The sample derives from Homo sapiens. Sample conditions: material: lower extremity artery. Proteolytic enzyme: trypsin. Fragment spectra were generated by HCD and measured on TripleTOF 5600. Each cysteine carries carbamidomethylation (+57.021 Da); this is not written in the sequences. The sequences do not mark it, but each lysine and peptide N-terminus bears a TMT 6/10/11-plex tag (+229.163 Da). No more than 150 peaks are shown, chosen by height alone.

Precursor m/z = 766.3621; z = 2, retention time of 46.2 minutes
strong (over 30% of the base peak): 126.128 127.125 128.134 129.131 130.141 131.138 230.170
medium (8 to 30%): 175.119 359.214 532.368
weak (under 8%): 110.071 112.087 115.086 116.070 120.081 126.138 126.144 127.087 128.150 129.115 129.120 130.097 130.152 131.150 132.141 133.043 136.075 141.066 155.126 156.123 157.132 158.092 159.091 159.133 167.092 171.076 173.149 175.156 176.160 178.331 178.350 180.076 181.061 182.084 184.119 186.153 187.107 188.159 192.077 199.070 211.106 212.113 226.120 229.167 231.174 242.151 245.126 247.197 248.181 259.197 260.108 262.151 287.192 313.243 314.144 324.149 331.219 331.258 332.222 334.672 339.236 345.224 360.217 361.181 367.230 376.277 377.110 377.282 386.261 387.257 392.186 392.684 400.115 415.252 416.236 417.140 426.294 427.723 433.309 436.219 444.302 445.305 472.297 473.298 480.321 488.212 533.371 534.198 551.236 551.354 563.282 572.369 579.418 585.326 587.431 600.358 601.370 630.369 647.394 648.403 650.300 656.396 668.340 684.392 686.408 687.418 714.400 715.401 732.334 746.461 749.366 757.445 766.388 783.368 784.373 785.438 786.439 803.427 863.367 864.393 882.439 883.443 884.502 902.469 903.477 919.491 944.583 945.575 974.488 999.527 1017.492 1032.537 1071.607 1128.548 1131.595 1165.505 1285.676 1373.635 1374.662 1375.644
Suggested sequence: HWDDVVCESR (near certain, 99%)
Chemical formula: C62[13C]4H99N18[15N]O21S
Source protein: Laminin subunit beta-2 (LAMB2, P55268)
Residues: 196-205
Order not shown by the fragments: W2-D3, C7-E8
Assignments: immonium H (110.071); immonium R-NH3 (112.087); reporter (126.128); reporter (127.125); reporter (128.134); immonium R (129.115); reporter (129.131); reporter (130.141); reporter (131.138); reporter (131.150); reporter isotope (132.141); immonium C(cam) (133.043); y1-NH3 (158.092); immonium W (159.091); y1 (175.119); tag ion (230.170); tag ion isotope (231.174); y2-NH3 (245.126); y2 (262.151); a1 (339.236); b1 (367.230); y4-NH3 (534.198); y4 (551.236); y5 (650.300); b3 (668.340); y6-NH3 (732.334); y6 (749.366); b4 (783.368); b4 isotope (784.373); y7 (864.393); b5 (882.439); b5 isotope (883.443); y9 (1165.505)